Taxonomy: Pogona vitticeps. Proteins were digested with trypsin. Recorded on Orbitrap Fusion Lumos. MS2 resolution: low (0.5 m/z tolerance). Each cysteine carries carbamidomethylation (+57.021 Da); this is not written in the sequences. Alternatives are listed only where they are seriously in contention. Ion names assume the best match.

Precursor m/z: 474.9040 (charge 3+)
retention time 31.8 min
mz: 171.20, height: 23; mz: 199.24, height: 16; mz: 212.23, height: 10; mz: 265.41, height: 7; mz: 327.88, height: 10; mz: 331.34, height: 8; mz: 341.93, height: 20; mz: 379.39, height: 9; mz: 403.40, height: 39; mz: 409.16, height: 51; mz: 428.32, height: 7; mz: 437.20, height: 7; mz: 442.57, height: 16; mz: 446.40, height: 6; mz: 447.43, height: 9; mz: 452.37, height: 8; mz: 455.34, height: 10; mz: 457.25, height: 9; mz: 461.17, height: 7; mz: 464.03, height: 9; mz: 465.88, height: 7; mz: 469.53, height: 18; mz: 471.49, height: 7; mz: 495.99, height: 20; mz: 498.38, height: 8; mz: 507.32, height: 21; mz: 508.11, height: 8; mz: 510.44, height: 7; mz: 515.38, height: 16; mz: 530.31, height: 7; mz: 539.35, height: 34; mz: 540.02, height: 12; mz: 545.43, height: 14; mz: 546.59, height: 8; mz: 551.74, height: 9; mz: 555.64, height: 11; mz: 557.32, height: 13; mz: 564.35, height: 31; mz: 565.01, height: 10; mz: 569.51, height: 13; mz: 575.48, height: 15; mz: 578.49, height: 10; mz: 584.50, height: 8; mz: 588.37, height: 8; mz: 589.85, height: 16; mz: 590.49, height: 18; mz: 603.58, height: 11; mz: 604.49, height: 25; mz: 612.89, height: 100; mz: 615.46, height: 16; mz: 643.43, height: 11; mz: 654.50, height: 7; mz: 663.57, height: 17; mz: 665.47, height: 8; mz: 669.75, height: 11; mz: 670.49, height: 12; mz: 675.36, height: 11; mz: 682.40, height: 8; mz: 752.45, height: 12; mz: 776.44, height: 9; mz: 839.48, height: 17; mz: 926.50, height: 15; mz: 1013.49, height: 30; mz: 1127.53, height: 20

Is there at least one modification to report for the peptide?
No reportable modification.

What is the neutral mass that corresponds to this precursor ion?
1421.690 Da, found by subtracting 1.00728 from the m/z and multiplying the difference by 3.

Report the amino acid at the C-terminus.
Arginine, R.

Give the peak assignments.
ion	m/z
y4	507.32
y5	578.49
y6	665.47
y7	752.45
y8	839.48
y9	926.50
y9^2+	464.03
y10	1013.49
y11	1127.53
y11^2+	564.35
y12^2+	612.89
y12^3+	409.16
y13^2+	663.57
b2	199.24
b12^2+	551.74
y10-H2O^2+	498.38
y13-H2O^2+	654.50
a2	171.20

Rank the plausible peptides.
- PTPNSSSSSAKGFR (99%)